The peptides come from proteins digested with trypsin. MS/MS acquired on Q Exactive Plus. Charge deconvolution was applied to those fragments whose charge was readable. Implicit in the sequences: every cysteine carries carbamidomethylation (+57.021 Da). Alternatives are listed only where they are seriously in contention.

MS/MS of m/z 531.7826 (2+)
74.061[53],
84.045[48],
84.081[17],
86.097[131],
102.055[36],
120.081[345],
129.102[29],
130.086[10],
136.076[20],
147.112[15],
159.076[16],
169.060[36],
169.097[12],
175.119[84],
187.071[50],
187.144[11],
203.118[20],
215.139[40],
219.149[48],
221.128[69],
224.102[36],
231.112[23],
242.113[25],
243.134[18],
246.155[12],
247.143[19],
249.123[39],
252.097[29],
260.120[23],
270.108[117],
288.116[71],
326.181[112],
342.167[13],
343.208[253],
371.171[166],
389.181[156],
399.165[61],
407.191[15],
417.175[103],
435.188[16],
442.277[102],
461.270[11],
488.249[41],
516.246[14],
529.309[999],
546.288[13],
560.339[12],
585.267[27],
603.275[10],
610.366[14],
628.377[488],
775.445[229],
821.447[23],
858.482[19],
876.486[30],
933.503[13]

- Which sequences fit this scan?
  EGTFVSVPAR
Confidence: 99%

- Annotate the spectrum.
  74.061 immonium T, 84.045 immonium E-H2O, 102.055 a1, 120.081 immonium F, 159.076 a2, 169.060 b2-H2O, 169.097 internal-PA, 175.119 y1, 187.071 b2, 219.149 internal-FV-CO, 221.128 internal-TF-CO, 231.112 internal-TF-H2O, 246.155 y2, 247.143 internal-FV, 249.123 internal-TF, 260.120 a3, 270.108 b3-H2O, 288.116 b3, 326.181 y3-NH3, 343.208 y3, 407.191 a4, 417.175 b4-H2O, 435.188 b4, 442.277 y4, 516.246 b5-H2O, 529.309 y5, 603.275 b6-H2O, 610.366 y6-H2O, 628.377 y6, 775.445 y7, 858.482 y8-H2O, 876.486 y8

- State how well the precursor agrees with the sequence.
  Theoretical m/z = 531.7826, thus error = +0.1 ppm.

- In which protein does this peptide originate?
  Small ribosomal subunit protein uS4 (rpsD, A5FN16), residues 174 to 183.

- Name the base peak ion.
  The ion y5 gives the peak at m/z 529.309; it corresponds to the last 5 residues (SVPAR), charge 1+.

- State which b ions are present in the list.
  b2, b3 and b4.